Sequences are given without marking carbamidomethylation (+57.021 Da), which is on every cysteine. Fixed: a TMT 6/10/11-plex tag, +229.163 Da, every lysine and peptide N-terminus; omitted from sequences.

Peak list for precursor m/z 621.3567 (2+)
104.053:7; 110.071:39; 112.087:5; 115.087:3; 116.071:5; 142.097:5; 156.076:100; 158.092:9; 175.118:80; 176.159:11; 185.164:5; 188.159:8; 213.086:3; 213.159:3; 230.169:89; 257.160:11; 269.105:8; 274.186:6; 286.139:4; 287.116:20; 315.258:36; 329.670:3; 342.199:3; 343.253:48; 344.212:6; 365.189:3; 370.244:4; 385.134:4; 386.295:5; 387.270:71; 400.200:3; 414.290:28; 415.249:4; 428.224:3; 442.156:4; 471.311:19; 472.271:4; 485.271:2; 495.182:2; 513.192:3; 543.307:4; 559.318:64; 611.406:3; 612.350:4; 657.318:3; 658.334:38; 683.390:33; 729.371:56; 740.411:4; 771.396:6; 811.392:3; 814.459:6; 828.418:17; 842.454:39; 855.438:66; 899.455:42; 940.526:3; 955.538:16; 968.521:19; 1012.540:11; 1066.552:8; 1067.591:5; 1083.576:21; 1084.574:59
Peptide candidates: {"IAGPDGDLVR": 0.99}
Matched intensity: 58% | Bonds covered: 8 of 9 | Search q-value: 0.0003 | Organism: Nematostella vectensis | Residues the ladder does not order: P4-D5
Identified fragments: tag ion 230.169, y1+ 175.118, y3+ 387.270, b7+ 855.438, y5+ 559.318, b1+ 343.253, y9+ 899.455, a1+ 315.258, b5+ 683.390, b2+ 414.290, b8+ 968.521, b3+ 471.311, y8+ 828.418, y2-NH3+ 257.160, y1-NH3+ 158.092, y2+ 274.186, y7+ 771.396, b9+ 1067.591, R-NH3 immonium 112.087, internal LV-CO 185.164, a2+ 386.295, y3-NH3+ 370.244, internal GDL 286.139, internal PDGD 385.134, b6+ 740.411, precursor-H2O++ 612.350, internal LV 213.159, internal PD 213.086, y8-NH3+ 811.392, y6-NH3+ 657.318, a8+ 940.526, y4-NH3+ 485.271

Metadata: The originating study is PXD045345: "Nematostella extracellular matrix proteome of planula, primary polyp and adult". Species: Nematostella vectensis. Protease used: trypsin. Acquisition was done on Q Exactive.